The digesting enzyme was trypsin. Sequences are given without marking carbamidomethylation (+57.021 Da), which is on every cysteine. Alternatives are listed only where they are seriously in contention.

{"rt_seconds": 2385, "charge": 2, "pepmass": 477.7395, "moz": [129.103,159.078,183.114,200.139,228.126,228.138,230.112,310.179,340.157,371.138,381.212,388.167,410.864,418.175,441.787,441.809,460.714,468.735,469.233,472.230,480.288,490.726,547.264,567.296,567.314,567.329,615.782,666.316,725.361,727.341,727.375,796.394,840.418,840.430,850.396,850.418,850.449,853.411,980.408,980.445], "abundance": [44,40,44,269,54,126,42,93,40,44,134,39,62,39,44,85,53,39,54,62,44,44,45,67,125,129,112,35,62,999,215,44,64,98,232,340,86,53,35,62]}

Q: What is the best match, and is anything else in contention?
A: {"NLCSVAYK": "confident"}

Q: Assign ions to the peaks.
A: [(129.103, "y1-H2O+"), (200.139, "a2+"), (228.138, "b2+"), (310.179, "y2+"), (371.138, "b3-NH3+"), (381.212, "y3+"), (388.167, "b3+"), (418.175, "int. CSVA"), (468.735, "p-H2O++"), (469.233, "p-NH3++"), (480.288, "y4+"), (567.314, "y5+"), (727.341, "y6+"), (840.430, "y7+")]

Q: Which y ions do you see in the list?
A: y2, y3, y4, y5, y6 and y7.

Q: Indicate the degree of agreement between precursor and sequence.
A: Taking 477.7393 as the calculated m/z, the error equals +0.4 ppm.

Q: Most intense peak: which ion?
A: The ion y6+ gives the peak at m/z 727.341; it corresponds to the last 6 residues (CSVAYK), charge 1+.

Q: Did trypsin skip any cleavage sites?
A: Count: 0.